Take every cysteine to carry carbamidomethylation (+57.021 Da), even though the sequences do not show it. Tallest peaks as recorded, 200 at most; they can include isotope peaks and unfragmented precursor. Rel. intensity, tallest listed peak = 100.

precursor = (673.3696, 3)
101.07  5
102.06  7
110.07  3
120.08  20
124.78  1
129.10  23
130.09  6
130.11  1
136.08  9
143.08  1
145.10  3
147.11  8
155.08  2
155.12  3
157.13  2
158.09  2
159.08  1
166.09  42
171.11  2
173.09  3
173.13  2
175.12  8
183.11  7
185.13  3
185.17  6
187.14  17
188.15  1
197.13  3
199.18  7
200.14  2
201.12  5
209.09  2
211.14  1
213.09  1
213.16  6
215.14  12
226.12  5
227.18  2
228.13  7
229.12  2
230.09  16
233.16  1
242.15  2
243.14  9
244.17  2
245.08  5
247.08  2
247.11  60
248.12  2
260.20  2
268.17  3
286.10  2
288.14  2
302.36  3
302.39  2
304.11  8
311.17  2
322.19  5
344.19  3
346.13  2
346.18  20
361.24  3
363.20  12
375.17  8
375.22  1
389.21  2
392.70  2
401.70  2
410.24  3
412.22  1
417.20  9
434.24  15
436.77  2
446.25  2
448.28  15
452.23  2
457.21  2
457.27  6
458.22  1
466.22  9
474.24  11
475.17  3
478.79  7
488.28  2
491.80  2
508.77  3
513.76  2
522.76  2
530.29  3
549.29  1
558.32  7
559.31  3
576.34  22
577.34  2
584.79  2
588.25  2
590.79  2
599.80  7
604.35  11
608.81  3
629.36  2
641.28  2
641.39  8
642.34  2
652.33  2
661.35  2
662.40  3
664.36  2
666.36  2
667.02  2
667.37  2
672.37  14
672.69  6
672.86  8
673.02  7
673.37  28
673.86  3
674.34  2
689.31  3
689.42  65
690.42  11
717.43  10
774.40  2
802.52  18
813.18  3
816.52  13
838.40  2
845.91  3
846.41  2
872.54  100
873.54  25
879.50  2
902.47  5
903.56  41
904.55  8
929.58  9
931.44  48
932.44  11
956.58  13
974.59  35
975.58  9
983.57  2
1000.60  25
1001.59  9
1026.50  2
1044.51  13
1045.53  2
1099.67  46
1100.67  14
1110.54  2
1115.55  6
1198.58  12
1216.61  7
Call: NKTLTEDEIATILQSTLK
P(correct): 99%
Chemical formula: C87H152N22O32
Monoisotopic mass: 2017.0943 Da
Precursor mass error: -3.6 ppm
Share of listed intensity explained: 37%
Bonds covered: 16 of 17
Source protein: Serine/threonine-protein kinase 4 (STK4, Q13043)
Protein positions: 118-135
Measured neutral mass: 2017.087 Da
Stretches of unproven order: N1-K2
Labelled peaks: y6 = 689.42; b8 = 931.44; y8 = 903.56; y9 = 974.59; prec+++ = 673.37; y1-H2O = 129.10; y5 = 576.34; y4 = 448.28; b9 = 1044.51; y9-H2O = 956.58; b11-H2O = 1198.58; y6 isotope = 690.42; b8 isotope = 932.44; b2 = 243.14; b8++ = 466.22; y1 = 147.11; y8 isotope = 904.55; y9-H2O++ = 478.79; b11-H2O++ = 599.80; b5 = 558.32; imm. E = 102.06; b11 = 1216.61; y1-NH3 = 130.09; b10 = 1115.55; b4 = 457.27; imm. Q = 101.07; b2-NH3 = 226.12; y3 = 361.24; b11++ = 608.81; y5-NH3 = 559.31; b3 = 344.19; int. TEDE = 475.17; y12++ = 666.36; b7++ = 401.70; y2 = 260.20; b9++ = 522.76; b9-H2O++ = 513.76; b9-H2O = 1026.50; y5 isotope = 577.34; b7-H2O++ = 392.70; b8-H2O++ = 457.21; y1-H2O isotope = 130.11

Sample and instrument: The sample analysed here came from Homo sapiens. Sample conditions: material: cultured breast cancer cells. Enzyme: trypsin. Fragmentation = HCD.